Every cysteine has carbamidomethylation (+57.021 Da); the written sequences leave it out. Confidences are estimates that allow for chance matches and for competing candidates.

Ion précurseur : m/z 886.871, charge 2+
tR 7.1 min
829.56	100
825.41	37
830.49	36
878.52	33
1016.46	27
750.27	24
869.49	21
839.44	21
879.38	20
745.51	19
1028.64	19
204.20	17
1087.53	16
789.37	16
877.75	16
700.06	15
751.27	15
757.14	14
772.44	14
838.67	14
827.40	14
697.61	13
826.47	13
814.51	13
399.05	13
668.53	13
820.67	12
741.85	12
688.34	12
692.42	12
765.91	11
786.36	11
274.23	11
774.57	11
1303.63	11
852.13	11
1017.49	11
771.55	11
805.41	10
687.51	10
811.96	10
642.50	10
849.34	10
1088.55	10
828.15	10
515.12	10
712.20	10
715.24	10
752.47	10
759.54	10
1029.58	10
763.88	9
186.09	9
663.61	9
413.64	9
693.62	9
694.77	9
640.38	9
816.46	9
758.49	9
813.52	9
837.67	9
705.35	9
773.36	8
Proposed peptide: DPADASEAHESSSRGEAG [firm]
Molecular formula: C68H105N23O33
Explained intensity: 29%
Fragment ions: 399.05 [b4] | 745.51 [y15(2+)] | 750.27 [y8] | 751.27 [y8 iso1] | 757.14 [b8] | 829.56 [y17(2+)] | 877.75 [parent-18(2+)] | 1016.46 [y10] | 1017.49 [y10 iso1] | 1087.53 [y11] | 1088.55 [y11 iso1] | 1303.63 [y13]

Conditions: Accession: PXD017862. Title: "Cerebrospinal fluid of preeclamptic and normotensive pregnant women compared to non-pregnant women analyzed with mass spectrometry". Sample origin: Homo sapiens. Sample details: material: cerebrospinal fluid. The protease used was trypsin. Setup: Orbitrap Fusion Lumos, HCD. Fragment tolerance: 0.5 m/z.